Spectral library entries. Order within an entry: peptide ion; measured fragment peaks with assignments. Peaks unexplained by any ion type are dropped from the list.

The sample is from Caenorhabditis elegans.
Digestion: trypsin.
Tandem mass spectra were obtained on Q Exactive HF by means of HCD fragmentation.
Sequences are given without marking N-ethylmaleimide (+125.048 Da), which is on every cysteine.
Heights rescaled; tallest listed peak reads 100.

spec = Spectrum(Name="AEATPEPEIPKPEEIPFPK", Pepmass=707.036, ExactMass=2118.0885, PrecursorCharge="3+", ions={173.092: (78, "a2"), 199.108: (20, "TP internal"), 201.087: (97, "b2"), 215.139: (6, "EI-CO internal"), 226.155: (24, "y2-H2O"), 227.103: (55, "PE internal"), 243.134: (6, "EI internal"), 244.165: (50, "y2"), 272.124: (40, "b3"), 328.150: (15, "TPE internal"), 340.187: (30, "PEI internal"), 355.161: (12, "b4-H2O"), 373.172: (25, "b4"), 453.198: (17, "PEPE internal"), 478.758: (9, "y8++"), 488.287: (29, "y4"), 566.282: (21, "PEPEI internal"), 591.332: (8, "y10++"), 601.371: (7, "y5"), 647.873: (8, "y11++"), 694.377: (12, "PKPEEI internal"), 701.366: (7, "precursor-NH3+++"), 760.921: (100, "y13++"), 816.438: (6, "y14-H2O++"), 873.969: (78, "y15++"), 924.494: (17, "y16++"), 938.500: (10, "y8-H2O"), 956.509: (28, "y8"), 960.012: (13, "y17++"), 960.513: (20, "y17++ isotope"), 1181.657: (72, "y10"), 1520.838: (15, "y13")})
Estimated probability: 99%